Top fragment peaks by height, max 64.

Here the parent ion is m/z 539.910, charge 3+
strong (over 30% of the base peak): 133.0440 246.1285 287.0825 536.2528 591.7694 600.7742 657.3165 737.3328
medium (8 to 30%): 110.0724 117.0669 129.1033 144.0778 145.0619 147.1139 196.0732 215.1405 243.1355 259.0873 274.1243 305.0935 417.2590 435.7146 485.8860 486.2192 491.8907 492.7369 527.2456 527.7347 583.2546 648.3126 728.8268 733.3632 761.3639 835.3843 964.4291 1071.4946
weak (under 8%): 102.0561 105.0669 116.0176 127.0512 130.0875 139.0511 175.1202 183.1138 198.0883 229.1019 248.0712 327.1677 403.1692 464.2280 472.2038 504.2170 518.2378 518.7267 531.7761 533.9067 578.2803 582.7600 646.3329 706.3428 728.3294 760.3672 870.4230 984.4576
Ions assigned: 102.0561: imm(E); 110.0724: imm(H); 117.0669: a2; 127.0512: b2-H2O; 129.1033: y1-H2O; 130.0875: y1-NH3; 133.0440: imm(C(cam)); 145.0619: b2; 147.1139: y1; 215.1405: internal-LE-CO; 243.1355: internal-LE; 246.1285: internal-C(+57.02)L-CO; 248.0712: internal-SC(+57.02); 274.1243: internal-C(+57.02)L; 287.0825: b3-H2O; 305.0935: b3; 403.1692: internal-C(+57.02)LE; 417.2590: y3; 435.7146: y7++; 464.2280: y8++; 491.8907: y13+++; 492.7369: y9++; 527.2456: y10-H2O++; 527.7347: y10-NH3++; 533.9067: precursor-H2O+++; 536.2528: y10++; 591.7694: y11-H2O++; 600.7742: y11++; 646.3329: y5; 648.3126: y12-H2O++; 657.3165: y12++; 728.3294: y13-H2O++; 728.8268: y13-NH3++; 733.3632: y6; 737.3328: y13++; 870.4230: y7; 984.4576: y9; 1071.4946: y10
Potential peptides:
1. GSC(+57.02)LESGGHSNDRNK (0.99)
Modifications: carbamidomethylation on C3
Theoretical neutral mass: 1616.6961 Da
Bonds covered: 11 of 14
Protein match: Uncharacterized protein FLJ45252 (Q6ZSR9)
Residues: 249-263
Protein's organism: Homo sapiens
Order taken from the database: G1-S2, N11-D12, R13-N14

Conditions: The analysed material came from Homo sapiens. Conditions of this sample: material: cell line; strain: TYKNU. The protease used was trypsin. Fragment ions were generated by HCD.